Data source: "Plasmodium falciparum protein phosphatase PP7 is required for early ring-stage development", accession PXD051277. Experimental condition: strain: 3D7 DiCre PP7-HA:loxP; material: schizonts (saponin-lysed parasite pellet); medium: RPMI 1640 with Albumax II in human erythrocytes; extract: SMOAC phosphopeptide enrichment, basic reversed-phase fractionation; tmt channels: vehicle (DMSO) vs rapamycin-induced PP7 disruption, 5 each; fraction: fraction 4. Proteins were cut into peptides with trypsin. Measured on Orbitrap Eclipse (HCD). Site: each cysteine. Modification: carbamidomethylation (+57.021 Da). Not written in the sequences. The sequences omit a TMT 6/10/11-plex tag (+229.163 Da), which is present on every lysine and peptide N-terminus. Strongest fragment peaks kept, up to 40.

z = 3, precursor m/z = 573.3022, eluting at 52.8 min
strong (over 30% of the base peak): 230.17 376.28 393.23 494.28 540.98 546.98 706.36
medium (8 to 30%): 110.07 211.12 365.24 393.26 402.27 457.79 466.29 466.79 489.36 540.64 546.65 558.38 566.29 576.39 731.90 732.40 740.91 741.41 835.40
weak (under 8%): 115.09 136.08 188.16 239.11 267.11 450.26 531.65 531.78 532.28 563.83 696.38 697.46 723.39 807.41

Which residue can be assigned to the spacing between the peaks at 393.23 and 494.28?
A gap of 101.05 fits threonine (T), residue mass 101.05.

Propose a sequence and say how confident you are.
YTPDEARS[Phospho]LK
Conf.: confident
Lower-ranked matches: none

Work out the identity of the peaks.
imm(Y) (136.08), cleaved tag (230.17), a1 (365.24), y1 (376.28), b1 (393.23), y5-98^2 (393.26), y6-98^2 (457.79), a2 (466.29), y2 (489.36), b2 (494.28), b7^2 (531.78), b7^2 13C (532.28), prec-98^3 (540.64), y3-98 (558.38), y8-98^2 (563.83), b8-98^2 (566.29), b4 (706.36), a5 (807.41), b5 (835.40)

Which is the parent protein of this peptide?
Eukaryotic translation initiation factor 4C (PF3D7_1143400, Q8IHT2), residues 95 to 104.